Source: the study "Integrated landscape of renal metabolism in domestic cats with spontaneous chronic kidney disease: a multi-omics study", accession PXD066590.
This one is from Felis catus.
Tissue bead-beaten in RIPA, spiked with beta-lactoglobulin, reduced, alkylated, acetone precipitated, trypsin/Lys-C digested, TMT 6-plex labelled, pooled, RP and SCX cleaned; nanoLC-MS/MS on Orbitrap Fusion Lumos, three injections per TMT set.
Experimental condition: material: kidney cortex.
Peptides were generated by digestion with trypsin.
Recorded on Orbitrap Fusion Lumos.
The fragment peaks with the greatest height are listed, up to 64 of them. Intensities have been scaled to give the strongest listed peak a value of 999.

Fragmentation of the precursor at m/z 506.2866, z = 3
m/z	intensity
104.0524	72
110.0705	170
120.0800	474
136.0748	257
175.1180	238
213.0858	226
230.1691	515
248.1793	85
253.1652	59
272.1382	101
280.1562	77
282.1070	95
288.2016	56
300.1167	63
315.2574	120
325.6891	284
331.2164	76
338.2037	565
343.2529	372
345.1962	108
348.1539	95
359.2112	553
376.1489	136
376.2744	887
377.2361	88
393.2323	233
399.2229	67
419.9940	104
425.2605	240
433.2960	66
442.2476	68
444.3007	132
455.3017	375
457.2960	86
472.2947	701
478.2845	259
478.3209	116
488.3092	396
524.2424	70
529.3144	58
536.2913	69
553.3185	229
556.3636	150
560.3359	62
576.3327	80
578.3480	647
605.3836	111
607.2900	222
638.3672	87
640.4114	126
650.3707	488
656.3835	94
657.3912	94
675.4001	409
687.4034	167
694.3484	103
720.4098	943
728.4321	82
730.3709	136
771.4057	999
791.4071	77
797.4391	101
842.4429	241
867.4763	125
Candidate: [TMT6plex]-LYVDFPQHLR
Match confidence: secure
Mods: a TMT 6/10/11-plex tag on the N-terminus
Molecular formula: C69[13C]4H110N17[15N]O17
Monoisotopic mass: 1515.8401 Da
Mass error: -1.4 ppm
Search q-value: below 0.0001
Protein's organism: Felis catus
Neutral mass: 1515.838 Da
Peak annotations:
m/z 175.1180: y1
m/z 288.2016: y2
m/z 425.2605: y3
m/z 553.3185: y4
m/z 650.3707: y5
m/z 325.6891: y5^2
m/z 797.4391: y6
m/z 399.2229: y6^2
m/z 343.2529: b1
m/z 605.3836: b3
m/z 720.4098: b4
m/z 867.4763: b5
m/z 536.2913: y4-NH3
m/z 488.3092: b2-H2O
m/z 315.2574: a1
m/z 478.3209: a2
m/z 110.0705: imm. H
m/z 120.0800: imm. F
m/z 136.0748: imm. Y
m/z 230.1691: whole tag